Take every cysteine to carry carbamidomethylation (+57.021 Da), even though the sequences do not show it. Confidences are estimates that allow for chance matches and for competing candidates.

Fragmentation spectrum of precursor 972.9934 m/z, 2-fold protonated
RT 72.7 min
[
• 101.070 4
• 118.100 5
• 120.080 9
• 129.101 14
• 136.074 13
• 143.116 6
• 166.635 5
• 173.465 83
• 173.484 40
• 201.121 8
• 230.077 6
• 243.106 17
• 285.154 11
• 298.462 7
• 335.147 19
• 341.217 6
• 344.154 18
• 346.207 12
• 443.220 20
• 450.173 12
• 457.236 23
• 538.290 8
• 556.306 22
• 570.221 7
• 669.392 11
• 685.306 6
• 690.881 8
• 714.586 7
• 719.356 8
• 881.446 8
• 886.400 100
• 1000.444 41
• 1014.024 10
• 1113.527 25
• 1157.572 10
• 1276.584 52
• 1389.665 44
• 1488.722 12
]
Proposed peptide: ITNQVIYLNPPIEDCR - 99%
Mods: only the fixed ones
Precursor error: -2.7 ppm
Matched intensity: 61%
Cleavages seen: 8 of 15
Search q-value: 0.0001
From protein: Cytoplasmic dynein 1 heavy chain 1 (ROHU_035598, A0A498LJD8)
Protein positions: 951-966
Species: Labeo rohita
Precursor neutral mass: 1943.972 Da
Order not shown by the fragments: I1-Q4, P10-E13, C15-R16
What each peak is:
886.400 → y7
1276.584 → y10
1389.665 → y11
1000.444 → y8
1113.527 → y9
457.236 → b4
556.306 → b5
443.220 → TNQV internal
335.147 → y2
344.154 → TNQ internal
243.106 → NQ internal
136.074 → Y immonium
450.173 → y3
669.392 → b6
538.290 → b5-H2O
341.217 → QVI internal
101.070 → Q immonium

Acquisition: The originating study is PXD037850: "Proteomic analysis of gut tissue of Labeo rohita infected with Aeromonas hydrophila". Taxon: Labeo rohita. Experimental condition: material: intestine tissue; treatment: vehicle (PBS injection); time: 48 hours post infection. Proteolytic enzyme: trypsin. Which instrument and fragmentation? Orbitrap Fusion and HCD.